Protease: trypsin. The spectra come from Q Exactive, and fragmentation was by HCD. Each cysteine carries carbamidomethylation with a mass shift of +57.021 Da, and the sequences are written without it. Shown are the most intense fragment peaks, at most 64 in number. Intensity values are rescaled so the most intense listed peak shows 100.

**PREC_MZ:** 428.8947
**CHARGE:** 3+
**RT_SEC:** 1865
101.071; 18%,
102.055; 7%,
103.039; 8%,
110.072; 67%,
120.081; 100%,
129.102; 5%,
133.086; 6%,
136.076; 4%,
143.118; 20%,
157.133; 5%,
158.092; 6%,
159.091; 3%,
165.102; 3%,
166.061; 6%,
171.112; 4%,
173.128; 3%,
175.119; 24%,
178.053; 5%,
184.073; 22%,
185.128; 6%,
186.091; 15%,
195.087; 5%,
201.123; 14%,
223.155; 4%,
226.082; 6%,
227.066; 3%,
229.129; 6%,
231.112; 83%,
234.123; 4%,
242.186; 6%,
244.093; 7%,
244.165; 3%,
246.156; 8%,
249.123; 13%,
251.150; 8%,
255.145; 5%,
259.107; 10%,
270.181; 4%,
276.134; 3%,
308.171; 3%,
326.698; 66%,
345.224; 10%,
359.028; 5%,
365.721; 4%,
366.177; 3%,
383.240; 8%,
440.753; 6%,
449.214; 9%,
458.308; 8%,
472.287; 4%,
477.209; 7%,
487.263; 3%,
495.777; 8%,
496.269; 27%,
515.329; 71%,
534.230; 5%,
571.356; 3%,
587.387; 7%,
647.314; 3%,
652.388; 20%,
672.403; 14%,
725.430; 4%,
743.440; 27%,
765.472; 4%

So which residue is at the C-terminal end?
R = arginine.

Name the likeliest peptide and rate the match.
EFQDIHGLVAR
Chance of being right: 0.99

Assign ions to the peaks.
101.071 (imm(Q)), 102.055 (a1), 110.072 (imm(H)), 120.081 (imm(F)), 143.118 (int. GL-CO), 158.092 (y1-NH3), 171.112 (int. GL), 175.119 (y1), 195.087 (int. HG), 223.155 (int. IH-CO), 229.129 (y2-NH3), 244.093 (int. QD), 246.156 (y2), 249.123 (a2), 251.150 (int. IH), 259.107 (b2-H2O), 270.181 (int. GLV), 276.134 (int. FQ), 308.171 (int. IHG), 326.698 (y6 2+), 345.224 (y3), 366.177 (int. DIH), 383.240 (y7 2+), 440.753 (y8 2+), 458.308 (y4), 495.777 (y9-H2O 2+), 496.269 (y9-NH3 2+), 515.329 (y5), 652.388 (y6), 765.472 (y7)

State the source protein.
VWFA domain-containing protein (A0A1I8FZQ7), residues 799 to 809 (shared; other genes: 6).

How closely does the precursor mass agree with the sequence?
The computed m/z is 428.8947; the error is therefore 0.0 ppm.